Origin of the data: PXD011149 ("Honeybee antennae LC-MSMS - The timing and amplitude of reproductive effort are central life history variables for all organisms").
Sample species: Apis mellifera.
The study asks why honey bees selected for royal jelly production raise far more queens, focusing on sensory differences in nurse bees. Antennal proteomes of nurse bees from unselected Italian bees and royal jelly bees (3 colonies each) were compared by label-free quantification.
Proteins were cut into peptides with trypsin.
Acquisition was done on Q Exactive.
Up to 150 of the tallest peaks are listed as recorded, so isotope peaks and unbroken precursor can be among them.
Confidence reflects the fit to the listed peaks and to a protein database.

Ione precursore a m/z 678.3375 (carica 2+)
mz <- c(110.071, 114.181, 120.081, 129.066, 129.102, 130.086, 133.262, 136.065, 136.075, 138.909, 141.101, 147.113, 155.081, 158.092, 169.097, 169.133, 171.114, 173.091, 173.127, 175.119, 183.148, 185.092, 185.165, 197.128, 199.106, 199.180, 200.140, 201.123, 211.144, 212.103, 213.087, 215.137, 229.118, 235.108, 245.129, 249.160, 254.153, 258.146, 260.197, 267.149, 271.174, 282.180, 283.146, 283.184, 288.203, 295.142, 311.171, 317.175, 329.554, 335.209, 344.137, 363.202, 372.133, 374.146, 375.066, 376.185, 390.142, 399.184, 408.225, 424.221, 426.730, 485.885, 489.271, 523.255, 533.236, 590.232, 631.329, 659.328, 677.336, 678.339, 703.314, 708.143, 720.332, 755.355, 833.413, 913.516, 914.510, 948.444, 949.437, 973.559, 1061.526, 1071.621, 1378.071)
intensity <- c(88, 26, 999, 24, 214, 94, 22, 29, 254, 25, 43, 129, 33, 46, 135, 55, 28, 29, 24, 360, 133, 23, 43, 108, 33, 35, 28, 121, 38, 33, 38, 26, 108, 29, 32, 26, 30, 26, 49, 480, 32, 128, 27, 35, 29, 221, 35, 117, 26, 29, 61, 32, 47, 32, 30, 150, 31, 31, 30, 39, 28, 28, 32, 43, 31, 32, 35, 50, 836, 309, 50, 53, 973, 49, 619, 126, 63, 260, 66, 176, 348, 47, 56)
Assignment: FFLDLPSMTER 99%
Monoisotopic mass: 1354.6591 Da | Precursor mass error: +1.0 ppm | Bonds covered: 5 of 10 | Organism: Apis mellifera | Measured neutral mass: 1354.660 Da
Fragment annotation:
120.081  Imm-F
158.092  y1-NH3
175.119  y1
183.148  int(LP-CO)
185.092  int(PS)
201.123  int(LD-CO)
211.144  int(LP)
229.118  int(LD)
267.149  a2
295.142  b2
376.185  int(FLD)
408.225  b3
489.271  int(FLDL)
523.255  b4
678.339  precursor(2+)
703.314  y6-NH3
720.332  y6
833.413  y7
948.444  y8
1061.526  y9